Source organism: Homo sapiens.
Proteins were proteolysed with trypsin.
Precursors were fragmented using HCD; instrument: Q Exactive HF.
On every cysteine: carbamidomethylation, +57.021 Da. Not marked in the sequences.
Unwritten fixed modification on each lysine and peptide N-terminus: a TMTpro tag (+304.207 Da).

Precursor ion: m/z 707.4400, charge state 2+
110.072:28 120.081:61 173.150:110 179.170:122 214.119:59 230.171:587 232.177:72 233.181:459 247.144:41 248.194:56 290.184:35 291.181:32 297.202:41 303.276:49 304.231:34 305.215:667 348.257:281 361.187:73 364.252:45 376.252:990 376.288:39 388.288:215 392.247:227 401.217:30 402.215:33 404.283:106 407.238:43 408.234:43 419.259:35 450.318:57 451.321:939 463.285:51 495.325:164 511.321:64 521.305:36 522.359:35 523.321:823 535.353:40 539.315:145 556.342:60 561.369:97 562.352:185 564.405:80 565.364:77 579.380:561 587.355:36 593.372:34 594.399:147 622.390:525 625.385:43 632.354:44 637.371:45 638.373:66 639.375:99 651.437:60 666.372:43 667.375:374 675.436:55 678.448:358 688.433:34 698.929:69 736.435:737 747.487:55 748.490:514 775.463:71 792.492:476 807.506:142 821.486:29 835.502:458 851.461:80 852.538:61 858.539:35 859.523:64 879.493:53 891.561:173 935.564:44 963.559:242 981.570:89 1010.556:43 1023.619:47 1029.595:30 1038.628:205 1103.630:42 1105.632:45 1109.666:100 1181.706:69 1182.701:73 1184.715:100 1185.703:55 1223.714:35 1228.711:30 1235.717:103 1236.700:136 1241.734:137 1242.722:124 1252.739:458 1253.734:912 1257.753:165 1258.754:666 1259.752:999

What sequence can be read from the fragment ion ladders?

With m/z 707.4400 and charge 2+, the precursor has a neutral mass of 1412.865 Da.

Series: y; read from: C-terminus; start: water plus a proton (19.018):
y1 451.321: +432.303 = K(+304.21)
y2 579.380: +128.059 = Q
y3 678.448: +99.068 = V
y4 792.492: +114.044 = N
y5 891.561: +99.069 = V
y6 1038.628: +147.067 = F
Interval from the last y ion to the full peptide (MH+): 375.24 = A with the terminal +304.21

b-ion series, N-terminus onward, starting at 1.007 (a proton):
b1 376.252: +375.245 = A with the terminal +304.21
b2 523.321: +147.069 = F
b3 622.390: +99.069 = V
b4 736.435: +114.045 = N
b5 835.502: +99.067 = V
b6 963.559: +128.057 = Q
The whole peptide (MH+ - H2O) lies 432.30 above the last b ion, matching K(+304.21)

The match is AFVNVQK (calculated mass 1412.864 Da).

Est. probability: 99%
Fragment assignments: y(1) (451.321), y(2) (579.380), y(3) (678.448), y(4) (792.492), y(5) (891.561), y(6) (1038.628), b(1) (376.252), b(2) (523.321), b(3) (622.390), b(4) (736.435), b(5) (835.502), b(6) (963.559), y(2)-H2O (561.369), y(2)-NH3 (562.352), y(4)-NH3 (775.463), a(1) (348.257), a(2) (495.325), a(3) (594.399), a(5) (807.506), a(6) (935.564), prec-NH3²⁺ (698.929), internal-VN (214.119), internal-FV (247.144), internal-FVN (361.187), immonium F (120.081), tag ion (305.215)